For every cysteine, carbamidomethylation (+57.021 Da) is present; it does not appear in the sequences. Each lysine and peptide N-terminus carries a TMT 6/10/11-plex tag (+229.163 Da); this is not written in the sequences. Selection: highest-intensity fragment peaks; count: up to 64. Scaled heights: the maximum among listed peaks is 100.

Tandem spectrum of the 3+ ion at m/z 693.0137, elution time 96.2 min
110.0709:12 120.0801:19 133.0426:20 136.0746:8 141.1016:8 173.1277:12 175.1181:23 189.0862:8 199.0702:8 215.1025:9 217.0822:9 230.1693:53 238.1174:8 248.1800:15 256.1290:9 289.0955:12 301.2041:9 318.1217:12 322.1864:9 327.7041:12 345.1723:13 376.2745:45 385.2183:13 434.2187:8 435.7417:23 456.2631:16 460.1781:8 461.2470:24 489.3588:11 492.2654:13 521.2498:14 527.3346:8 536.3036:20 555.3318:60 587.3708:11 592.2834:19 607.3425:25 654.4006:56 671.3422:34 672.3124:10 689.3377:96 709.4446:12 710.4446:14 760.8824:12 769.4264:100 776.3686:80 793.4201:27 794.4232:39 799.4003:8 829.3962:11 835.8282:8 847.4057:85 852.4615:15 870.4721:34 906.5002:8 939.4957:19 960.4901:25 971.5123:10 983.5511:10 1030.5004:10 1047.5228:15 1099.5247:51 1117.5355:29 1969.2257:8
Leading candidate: PEVVDTCSLASPASVCR - 0.99
Molecular formula: C83[13C]4H146N23[15N]O30S2
Mass error: +0.5 ppm
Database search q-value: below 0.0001
Protein match: Leukotriene A(4) hydrolase (LTA4H, A0ABI7XWI5)
Neutral mass: 2076.019 Da
Residues whose order the peaks leave open: P1-E2, V15-C16
Peak labels: 133.0426 is immonium C(cam) | 175.1181 is y1 | 189.0862 is internal DT-CO | 199.0702 is internal DT-H2O | 215.1025 is internal VD | 217.0822 is internal DT | 230.1693 is intact tag | 238.1174 is internal ASP-H2O | 256.1290 is internal ASP | 318.1217 is y2-NH3 | 345.1723 is y6++ | 434.2187 is y3 | 456.2631 is b2 | 521.2498 is y4 | 527.3346 is a3 | 555.3318 is b3 | 592.2834 is y5 | 654.4006 is b4 | 672.3124 is y6-NH3 | 689.3377 is y6 | 769.4264 is b5 | 776.3686 is y7 | 829.3962 is y8-H2O | 847.4057 is y8 | 852.4615 is b6-H2O | 870.4721 is b6 | 960.4901 is y9 | 1030.5004 is b7 | 1047.5228 is y10 | 1099.5247 is b8-H2O | 1117.5355 is b8

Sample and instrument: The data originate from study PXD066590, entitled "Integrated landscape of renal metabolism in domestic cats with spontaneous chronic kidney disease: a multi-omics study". Organism: Felis catus. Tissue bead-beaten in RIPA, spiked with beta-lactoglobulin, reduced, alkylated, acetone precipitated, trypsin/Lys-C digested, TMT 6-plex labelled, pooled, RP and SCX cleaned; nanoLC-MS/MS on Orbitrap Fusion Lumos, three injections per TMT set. Conditions of this sample: material: kidney cortex. Peptides were produced with trypsin as the protease. Instrument | Orbitrap Fusion Lumos.